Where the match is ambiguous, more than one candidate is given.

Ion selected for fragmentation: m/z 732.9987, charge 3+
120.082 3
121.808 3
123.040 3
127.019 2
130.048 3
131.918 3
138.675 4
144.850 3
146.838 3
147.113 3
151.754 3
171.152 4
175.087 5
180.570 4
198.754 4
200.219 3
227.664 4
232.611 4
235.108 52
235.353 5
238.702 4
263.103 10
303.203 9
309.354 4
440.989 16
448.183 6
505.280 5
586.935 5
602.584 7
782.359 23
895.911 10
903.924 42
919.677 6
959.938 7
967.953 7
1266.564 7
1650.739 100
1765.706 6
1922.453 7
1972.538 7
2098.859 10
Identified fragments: 147.113 is y1 +K, 303.203 is y3 +GV, 782.359 is y15 2+, 1650.739 is y16 +S, 903.924 is y18 2+ +GV, 967.953 is y19 2+ +Q, 263.103 is b2 +DF, 448.183 is b4 +QG, 235.108 is a2, 120.082 is Imm-F
Leading candidate: DFQGVSPSSFDGNGNYSIGVK with a sodium ion in place of a proton (+21.982 Da); the site is not settled
Estimated probability: 40%
Runners-up: none
Neutral mass: 2195.974 Da

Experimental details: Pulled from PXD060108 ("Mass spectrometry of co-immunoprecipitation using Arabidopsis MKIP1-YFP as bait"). Material from Arabidopsis thaliana was analysed. The sample: strain: Col-0; extract: anti-YFP co-immunoprecipitate. Digestion: trypsin. Tandem mass spectra were obtained on Q Exactive. Note that fragments of known charge are reported as if singly charged.